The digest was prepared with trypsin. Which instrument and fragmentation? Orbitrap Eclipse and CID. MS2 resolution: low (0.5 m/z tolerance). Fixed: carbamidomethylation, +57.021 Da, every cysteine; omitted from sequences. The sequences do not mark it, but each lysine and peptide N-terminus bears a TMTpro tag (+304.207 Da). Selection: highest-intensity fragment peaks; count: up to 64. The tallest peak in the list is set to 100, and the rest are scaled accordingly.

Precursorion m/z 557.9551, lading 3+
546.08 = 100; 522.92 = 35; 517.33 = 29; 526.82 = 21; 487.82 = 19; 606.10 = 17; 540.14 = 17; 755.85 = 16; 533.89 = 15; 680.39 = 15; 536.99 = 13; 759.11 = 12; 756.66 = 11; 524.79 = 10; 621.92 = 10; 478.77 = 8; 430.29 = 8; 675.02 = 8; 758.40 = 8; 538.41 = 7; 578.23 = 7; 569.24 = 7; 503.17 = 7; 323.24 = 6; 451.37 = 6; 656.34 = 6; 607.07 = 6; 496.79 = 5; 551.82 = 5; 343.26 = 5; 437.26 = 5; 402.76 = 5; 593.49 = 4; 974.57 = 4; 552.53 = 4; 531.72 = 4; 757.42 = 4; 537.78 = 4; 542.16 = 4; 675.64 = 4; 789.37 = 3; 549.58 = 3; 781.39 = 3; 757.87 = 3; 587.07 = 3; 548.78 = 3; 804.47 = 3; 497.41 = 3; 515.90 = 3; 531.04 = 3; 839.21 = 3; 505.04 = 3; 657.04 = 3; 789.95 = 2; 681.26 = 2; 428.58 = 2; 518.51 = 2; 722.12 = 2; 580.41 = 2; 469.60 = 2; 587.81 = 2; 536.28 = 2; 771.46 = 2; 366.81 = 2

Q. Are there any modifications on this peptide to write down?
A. No reportable modification.

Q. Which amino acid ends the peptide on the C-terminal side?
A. The residue is arginine (R).

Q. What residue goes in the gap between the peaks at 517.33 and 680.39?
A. The residue mass of tyrosine (Y) is 163.06, which matches the gap of 163.06.

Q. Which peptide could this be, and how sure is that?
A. ETAPTSTYSSPAR
Confidence in the match: 99%
Not ruled out: -

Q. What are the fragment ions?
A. 343.26 y3; 430.29 y4; 487.82 b7-H2O++; 517.33 y5; 518.51 y5 isotope; 524.79 y10-H2O++; 533.89 y10++; 621.92 b9++; 680.39 y6; 681.26 y6 isotope; 781.39 y7; 804.47 b5

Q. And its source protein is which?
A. Heat shock 70 kDa protein 12A (Hspa12a, Q8K0U4), residues 15 to 27.

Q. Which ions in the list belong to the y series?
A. y3, y4, y5, y6, y7 and y10.

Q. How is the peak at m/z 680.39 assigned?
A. m/z 680.39 is y6: the last 6 residues (YSSPAR), charge 1+.

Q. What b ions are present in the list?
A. b5 and b9.